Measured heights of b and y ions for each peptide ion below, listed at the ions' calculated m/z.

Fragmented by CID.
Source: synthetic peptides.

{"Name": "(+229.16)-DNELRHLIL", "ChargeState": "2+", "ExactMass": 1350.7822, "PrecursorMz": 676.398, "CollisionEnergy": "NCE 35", "msms": [[245.186,3,"y2+"],[345.197,5,"b1+"],[358.270,1,"y3+"],[382.761,2,"y6++"],[495.329,2,"y4+"],[504.303,21,"y8++"],[554.309,58,"b7++"],[588.283,3,"b3+"],[610.851,100,"b8++"],[764.514,2,"y6+"],[994.527,1,"b6+"],[1007.600,9,"y8+"],[1107.611,14,"b7+"],[1220.695,1,"b8+"]]}

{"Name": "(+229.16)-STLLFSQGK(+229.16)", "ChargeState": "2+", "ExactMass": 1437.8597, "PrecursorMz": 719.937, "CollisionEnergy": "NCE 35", "msms": [[317.202,12,"b1+"],[376.276,9,"y1+"],[418.250,24,"b2+"],[433.297,37,"y2+"],[531.334,58,"b3+"],[561.356,25,"y3+"],[644.418,89,"b4+"],[648.388,80,"y4+"],[791.486,53,"b5+"],[795.456,100,"y5+"],[878.518,22,"b6+"],[908.540,59,"y6+"],[1006.577,19,"b7+"],[1021.624,21,"y7+"],[1063.599,7,"b8+"],[1122.672,26,"y8+"]]}

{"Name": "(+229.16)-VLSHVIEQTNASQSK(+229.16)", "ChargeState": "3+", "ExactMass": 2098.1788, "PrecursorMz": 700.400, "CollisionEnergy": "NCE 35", "msms": [[329.239,3,"b1+"],[333.710,26,"b4++"],[375.221,2,"y5++"],[376.276,28,"y1+"],[383.245,32,"b5++"],[439.787,20,"b6++"],[442.323,3,"b2+"],[463.308,70,"y2+"],[482.767,3,"y7++"],[504.308,33,"b7++"],[529.355,12,"b3+"],[546.796,4,"y8++"],[568.337,77,"b8++"],[591.366,42,"y3+"],[611.317,7,"y9++"],[618.861,42,"b9++"],[666.414,42,"b4+"],[667.859,34,"y10++"],[675.883,63,"b10++"],[678.398,89,"y4+"],[711.401,100,"b11++"],[717.393,1,"y11++"],[749.435,37,"y5+"],[754.917,41,"b12++"],[765.482,29,"b5+"],[818.946,38,"b13++"],[829.439,2,"y13++"],[862.462,37,"b14++"],[863.478,49,"y6+"],[878.566,29,"b6+"],[964.526,28,"y7+"],[1007.609,16,"b7+"],[1092.585,9,"y8+"],[1135.667,7,"b8+"],[1221.627,7,"y9+"],[1236.715,2,"b9+"],[1334.711,2,"y10+"]]}

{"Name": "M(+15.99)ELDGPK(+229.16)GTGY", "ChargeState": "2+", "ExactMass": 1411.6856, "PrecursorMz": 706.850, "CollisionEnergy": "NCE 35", "msms": [[239.103,3,"y2+"],[277.085,19,"b2+"],[340.150,4,"y3+"],[377.718,1,"y5++"],[390.169,33,"b3+"],[397.172,8,"y4+"],[426.245,6,"y6++"],[454.756,12,"y7++"],[505.196,53,"b4+"],[508.768,11,"b7++"],[512.269,12,"y8++"],[537.279,10,"b8++"],[562.218,12,"b5+"],[568.811,30,"y9++"],[587.802,59,"b9++"],[616.313,52,"b10++"],[633.332,2,"y10++"],[659.271,2,"b6+"],[754.430,3,"y5+"],[851.482,30,"y6+"],[908.504,100,"y7+"],[1016.528,18,"b7+"],[1023.531,66,"y8+"],[1073.550,6,"b8+"],[1136.615,22,"y9+"],[1231.619,1,"b10+"],[1265.657,2,"y10+"]]}

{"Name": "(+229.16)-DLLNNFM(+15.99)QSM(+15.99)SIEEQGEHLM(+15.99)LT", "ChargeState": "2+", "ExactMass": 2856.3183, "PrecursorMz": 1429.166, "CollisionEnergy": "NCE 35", "msms": [[458.281,22,"b2+"],[571.365,33,"b3+"],[630.328,22,"y5+"],[685.408,33,"b4+"],[799.451,44,"b5+"],[816.392,33,"y7+"],[944.451,11,"y8+"],[946.520,44,"b6+"],[1029.944,22,"y17++"],[1073.493,22,"y9+"],[1093.555,22,"b7+"],[1143.987,22,"y19++"],[1183.036,89,"b18++"],[1202.536,56,"y10+"],[1221.614,67,"b8+"],[1239.578,100,"b19++"],[1257.072,22,"y21++"],[1308.646,11,"b9+"],[1313.095,78,"b20++"],[1315.620,44,"y11+"],[1369.637,44,"b21++"],[1402.652,33,"y12+"],[1455.681,22,"b10+"],[1542.713,11,"b11+"],[1636.719,22,"y14+"],[1655.797,33,"b12+"],[1784.840,44,"b13+"],[1913.882,44,"b14+"]]}